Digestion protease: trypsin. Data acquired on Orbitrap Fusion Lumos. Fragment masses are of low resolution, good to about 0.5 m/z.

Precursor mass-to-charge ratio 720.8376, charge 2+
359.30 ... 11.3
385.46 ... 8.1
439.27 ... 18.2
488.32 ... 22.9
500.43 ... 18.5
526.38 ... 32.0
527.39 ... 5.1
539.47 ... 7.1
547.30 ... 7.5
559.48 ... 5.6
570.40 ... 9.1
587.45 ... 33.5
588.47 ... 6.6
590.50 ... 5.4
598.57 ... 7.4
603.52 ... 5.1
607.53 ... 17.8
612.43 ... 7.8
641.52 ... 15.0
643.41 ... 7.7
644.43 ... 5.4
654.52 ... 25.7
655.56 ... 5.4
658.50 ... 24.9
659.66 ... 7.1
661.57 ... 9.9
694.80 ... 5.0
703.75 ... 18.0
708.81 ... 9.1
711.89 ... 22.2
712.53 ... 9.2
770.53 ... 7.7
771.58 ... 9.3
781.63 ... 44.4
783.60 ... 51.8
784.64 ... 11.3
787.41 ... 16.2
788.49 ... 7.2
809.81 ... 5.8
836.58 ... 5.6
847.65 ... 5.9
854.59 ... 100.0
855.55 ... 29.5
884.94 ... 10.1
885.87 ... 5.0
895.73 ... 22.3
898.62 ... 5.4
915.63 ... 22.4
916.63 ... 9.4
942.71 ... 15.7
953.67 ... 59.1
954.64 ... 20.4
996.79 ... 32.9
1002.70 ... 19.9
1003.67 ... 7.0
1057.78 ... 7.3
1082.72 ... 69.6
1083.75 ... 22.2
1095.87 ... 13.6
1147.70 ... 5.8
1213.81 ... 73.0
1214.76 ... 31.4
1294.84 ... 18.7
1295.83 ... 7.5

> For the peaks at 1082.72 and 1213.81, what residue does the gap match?
It works out to 131.09, which fits methionine (M) (residue mass 131.04).

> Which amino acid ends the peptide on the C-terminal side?
Lysine, i.e. K.

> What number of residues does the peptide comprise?
Its length is 12 residues.

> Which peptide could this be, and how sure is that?
1. NLMEVAEQSYEK - almost certain

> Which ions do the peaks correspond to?
mz,ion
359.30,b3+
439.27,y3+
488.32,b4+
526.38,y4+
527.39,y4+ iso1
559.48,a5+
570.40,b5-NH3+
587.45,b5+
588.47,b5+ iso1
598.57,y10-H2O++
607.53,y10++
641.52,b6-NH3+
654.52,y5+
655.56,y5+ iso1
658.50,b6+
659.66,b6+ iso1
711.89,parent-H2O++
770.53,b7-NH3+
783.60,y6+
784.64,y6+ iso1
836.58,y7-H2O+
854.59,y7+
855.55,y7+ iso1
898.62,b8-NH3+
915.63,b8+
916.63,b8+ iso1
953.67,y8+
954.64,y8+ iso1
1002.70,b9+
1003.67,b9+ iso1
1082.72,y9+
1083.75,y9+ iso1
1147.70,b10-H2O+
1213.81,y10+
1214.76,y10+ iso1
1294.84,b11+
1295.83,b11+ iso1

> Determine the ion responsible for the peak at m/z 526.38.
The m/z 526.38 peak is y4+, meaning the last 4 residues (SYEK), charge 1+.